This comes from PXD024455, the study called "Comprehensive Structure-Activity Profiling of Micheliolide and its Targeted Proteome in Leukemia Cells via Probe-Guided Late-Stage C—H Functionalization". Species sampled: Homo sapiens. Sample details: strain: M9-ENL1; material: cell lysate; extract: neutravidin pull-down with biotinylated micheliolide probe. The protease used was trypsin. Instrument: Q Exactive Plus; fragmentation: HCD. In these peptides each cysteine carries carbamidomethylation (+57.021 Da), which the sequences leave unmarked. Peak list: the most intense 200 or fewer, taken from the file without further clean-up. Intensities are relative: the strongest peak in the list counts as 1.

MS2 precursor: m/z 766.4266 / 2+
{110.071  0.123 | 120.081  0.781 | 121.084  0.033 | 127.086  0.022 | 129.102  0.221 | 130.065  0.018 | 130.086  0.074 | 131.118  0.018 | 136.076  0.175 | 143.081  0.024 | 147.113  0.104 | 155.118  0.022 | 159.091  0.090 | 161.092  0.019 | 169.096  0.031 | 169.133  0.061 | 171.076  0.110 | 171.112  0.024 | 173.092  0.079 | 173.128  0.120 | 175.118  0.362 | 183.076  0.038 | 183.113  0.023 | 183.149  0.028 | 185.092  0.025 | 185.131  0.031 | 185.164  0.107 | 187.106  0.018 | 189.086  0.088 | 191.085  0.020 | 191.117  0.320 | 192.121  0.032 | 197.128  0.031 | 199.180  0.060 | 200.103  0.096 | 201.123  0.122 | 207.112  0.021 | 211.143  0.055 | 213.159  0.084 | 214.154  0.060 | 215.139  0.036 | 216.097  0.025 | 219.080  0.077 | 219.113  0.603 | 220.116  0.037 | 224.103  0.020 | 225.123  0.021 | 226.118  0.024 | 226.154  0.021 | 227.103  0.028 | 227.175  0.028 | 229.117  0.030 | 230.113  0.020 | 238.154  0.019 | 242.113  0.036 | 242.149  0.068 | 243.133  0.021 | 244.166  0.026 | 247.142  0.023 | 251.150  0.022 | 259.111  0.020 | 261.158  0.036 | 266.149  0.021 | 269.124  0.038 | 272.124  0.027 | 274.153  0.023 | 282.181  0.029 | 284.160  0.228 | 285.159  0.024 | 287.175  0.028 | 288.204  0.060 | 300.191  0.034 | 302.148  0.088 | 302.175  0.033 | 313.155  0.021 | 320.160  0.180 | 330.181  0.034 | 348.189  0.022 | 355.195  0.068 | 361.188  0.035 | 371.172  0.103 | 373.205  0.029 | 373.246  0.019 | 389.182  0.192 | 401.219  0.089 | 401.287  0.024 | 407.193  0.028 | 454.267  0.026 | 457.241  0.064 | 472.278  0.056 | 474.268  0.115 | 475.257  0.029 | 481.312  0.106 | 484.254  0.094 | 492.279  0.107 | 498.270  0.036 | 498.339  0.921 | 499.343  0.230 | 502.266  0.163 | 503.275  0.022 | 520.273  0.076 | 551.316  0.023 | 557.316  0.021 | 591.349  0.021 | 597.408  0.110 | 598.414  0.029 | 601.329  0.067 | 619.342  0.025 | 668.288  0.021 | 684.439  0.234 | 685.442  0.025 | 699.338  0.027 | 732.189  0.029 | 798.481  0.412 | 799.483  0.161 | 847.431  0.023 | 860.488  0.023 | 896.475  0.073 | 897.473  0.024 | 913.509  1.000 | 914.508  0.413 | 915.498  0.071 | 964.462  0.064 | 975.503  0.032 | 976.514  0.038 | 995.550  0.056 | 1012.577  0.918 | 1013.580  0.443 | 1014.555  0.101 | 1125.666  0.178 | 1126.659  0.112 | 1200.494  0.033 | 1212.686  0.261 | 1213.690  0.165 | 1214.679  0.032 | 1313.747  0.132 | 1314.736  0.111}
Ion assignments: 120.08 F immonium, 121.08 F immonium iso1, 161.09 int. TS-CO, 169.10 int. SV-H2O, 169.13 int. VP-CO, 171.08 int. TS-H2O, 173.09 int. AT, 173.13 int. SL-CO, 175.12 y1, 183.11 int. SL-H2O, 183.15 int. PL-CO, 185.16 int. LV-CO, 187.11 int. SV, 189.09 int. TS, 191.12 a2, 192.12 a2 iso1, 197.13 int. VP, 199.18 int. LL-CO, 201.12 int. SL, 211.14 int. PL, 213.16 int. LV, 219.11 b2, 220.12 b2 iso1, 227.18 int. LL, 266.15 int. SVP-H2O, 282.18 int. SLV-H2O, 284.16 int. SVP, 288.20 y2, 300.19 int. SLV, 302.15 b3-H2O, 320.16 b3, 373.21 int. ATSL, 389.18 b4-H2O, 401.29 y3, 407.19 b4, 481.31 y4-NH3, 492.28 a5, 498.34 y4, 499.34 y4 iso1, 502.27 b5-H2O, 520.27 b5, 591.35 a6, 597.41 y5, 598.41 y5 iso1, 601.33 b6-H2O, 619.34 b6, 684.44 y6, 685.44 y6 iso1, 798.48 y7, 799.48 y7 iso1, 896.48 y8-NH3, 897.47 y8-NH3 iso1, 913.51 y8, 914.51 y8 iso1, 995.55 y9-NH3, 1012.58 y9, 1013.58 y9 iso1, 1125.67 y10, 1126.66 y10 iso1, 1212.69 y11, 1213.69 y11 iso1, 1313.75 y12
Peptide: FATSLVDNSVPLLR (prob. 0.99)
Elemental formula: C69H114N18O21
Calculated mass: 1530.8406 Da
Precursor error: -1.3 ppm
Share of listed intensity explained: 76%
Cleavages seen: 12 of 13
From protein: E3 ubiquitin-protein ligase RNF213 (RNF213, Q63HN8)
Organism: Homo sapiens
Measured neutral mass: 1530.839 Da